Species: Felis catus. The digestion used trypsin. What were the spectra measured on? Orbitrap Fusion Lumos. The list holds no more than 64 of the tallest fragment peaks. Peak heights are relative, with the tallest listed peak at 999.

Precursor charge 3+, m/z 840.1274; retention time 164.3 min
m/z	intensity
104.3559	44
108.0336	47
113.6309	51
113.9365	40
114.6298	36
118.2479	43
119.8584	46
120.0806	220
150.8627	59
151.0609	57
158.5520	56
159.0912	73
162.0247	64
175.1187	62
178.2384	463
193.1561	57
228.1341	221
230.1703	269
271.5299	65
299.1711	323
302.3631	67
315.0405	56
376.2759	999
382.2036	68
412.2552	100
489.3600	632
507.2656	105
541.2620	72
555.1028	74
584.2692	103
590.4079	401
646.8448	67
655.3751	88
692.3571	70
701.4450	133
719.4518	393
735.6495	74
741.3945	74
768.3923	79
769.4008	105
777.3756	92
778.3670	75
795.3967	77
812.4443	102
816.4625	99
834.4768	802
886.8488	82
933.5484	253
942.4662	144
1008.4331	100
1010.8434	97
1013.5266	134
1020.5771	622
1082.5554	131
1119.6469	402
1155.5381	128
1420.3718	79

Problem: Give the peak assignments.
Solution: b2 = 228.13; cleaved tag = 230.17; b3 = 299.17; y1 = 376.28; b4 = 412.26; y2 = 489.36; y3 = 590.41; b7 = 655.38; y4-H2O = 701.45; y4 = 719.45; y5-H2O = 816.46; y5 = 834.48; y6 = 933.55; b11 = 1013.53; y7 = 1020.58; y8 = 1119.65; b12-H2O = 1155.54

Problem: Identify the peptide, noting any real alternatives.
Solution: INALTAASEAAC(+57.02)LIVSVDETIK(+229.16)
Match confidence: confident
Alternatives: none

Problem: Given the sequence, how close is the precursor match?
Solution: Expected m/z 840.1260; deviation +1.6 ppm.

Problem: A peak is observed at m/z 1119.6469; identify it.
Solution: The peak at m/z 1119.6469 is the ion y8, which here means the last 8 residues (VSVDETIK), charge 1+.